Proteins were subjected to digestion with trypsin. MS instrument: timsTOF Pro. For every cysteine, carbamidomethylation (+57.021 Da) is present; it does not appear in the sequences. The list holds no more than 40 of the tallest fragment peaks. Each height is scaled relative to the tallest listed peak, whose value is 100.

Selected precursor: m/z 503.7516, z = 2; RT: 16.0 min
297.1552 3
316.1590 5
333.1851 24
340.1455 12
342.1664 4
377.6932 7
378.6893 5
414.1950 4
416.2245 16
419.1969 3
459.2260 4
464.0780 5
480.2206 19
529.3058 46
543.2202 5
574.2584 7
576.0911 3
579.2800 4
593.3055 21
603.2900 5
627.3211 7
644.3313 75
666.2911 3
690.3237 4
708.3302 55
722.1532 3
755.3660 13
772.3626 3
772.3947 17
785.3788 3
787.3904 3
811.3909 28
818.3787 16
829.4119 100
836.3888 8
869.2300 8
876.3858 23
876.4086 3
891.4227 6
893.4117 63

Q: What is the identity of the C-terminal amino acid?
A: R (arginine).

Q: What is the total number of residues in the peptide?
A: A total of 9 residues.

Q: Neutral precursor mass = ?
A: In daltons, 1005.489, from (m/z − 1.00728) × 2.

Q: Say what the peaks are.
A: 333.1851 (y3 +SAR), 480.2206 (y4 +M[Oxidation]), 593.3055 (y5 +L), 297.1552 (y5²⁺), 708.3302 (y6 +D), 836.3888 (y7 +Q), 893.4117 (y8 +G), 414.1950 (b4), 316.1590 (y3-NH3), 416.2245 (y4-CH4SO), 529.3058 (y5-CH4SO), 644.3313 (y6-CH4SO), 690.3237 (y6-H2O), 772.3947 (y7-CH4SO), 818.3787 (y7-H2O), 829.4119 (y8-CH4SO), 876.3858 (y8-NH3)

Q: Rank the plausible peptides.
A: LGQDLM[Oxidation]SAR (secure, 99%)

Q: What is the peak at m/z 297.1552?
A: That peak, m/z 297.1552, is y5²⁺: the last 5 residues (LMSAR), charge 2+.

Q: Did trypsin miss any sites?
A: None.

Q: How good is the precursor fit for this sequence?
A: From the calculated m/z, 503.7529, an error of -2.7 ppm follows.